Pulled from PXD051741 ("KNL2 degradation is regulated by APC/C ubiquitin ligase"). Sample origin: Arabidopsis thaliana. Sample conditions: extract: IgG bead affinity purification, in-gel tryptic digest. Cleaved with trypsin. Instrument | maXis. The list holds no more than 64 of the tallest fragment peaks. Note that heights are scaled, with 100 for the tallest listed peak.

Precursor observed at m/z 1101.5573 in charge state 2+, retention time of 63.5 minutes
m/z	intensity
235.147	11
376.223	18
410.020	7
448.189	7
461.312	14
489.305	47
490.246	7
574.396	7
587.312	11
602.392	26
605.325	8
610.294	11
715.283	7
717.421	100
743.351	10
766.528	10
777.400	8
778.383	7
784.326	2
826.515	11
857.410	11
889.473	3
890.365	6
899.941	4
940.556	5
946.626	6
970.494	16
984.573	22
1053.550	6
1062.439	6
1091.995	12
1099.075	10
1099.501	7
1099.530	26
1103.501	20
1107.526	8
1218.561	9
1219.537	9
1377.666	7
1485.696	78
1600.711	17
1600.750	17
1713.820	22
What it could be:
- YVLILDPGIGVDSSYGTYNR | 90%
Modified residues: none; Elemental formula: C100H152N24O32; Theoretical neutral mass: 2201.1004 Da; Mass error: -0.2 ppm; Explained intensity: 65%; Backbone bonds with an ion: 8 of 19; Precursor neutral mass: 2201.100 Da
Fragment matches: 235.147 is a2, 376.223 is b3, 461.312 is a4, 489.305 is b4, 574.396 is a5, 602.392 is b5, 610.294 is y5, 717.421 is b6, 743.351 is y14(2+), 857.410 is y16(2+), 970.494 is y18(2+), 984.573 is b9, 1062.439 is y9, 1218.561 is y11, 1485.696 is y14, 1600.711 is y15, 1713.820 is y16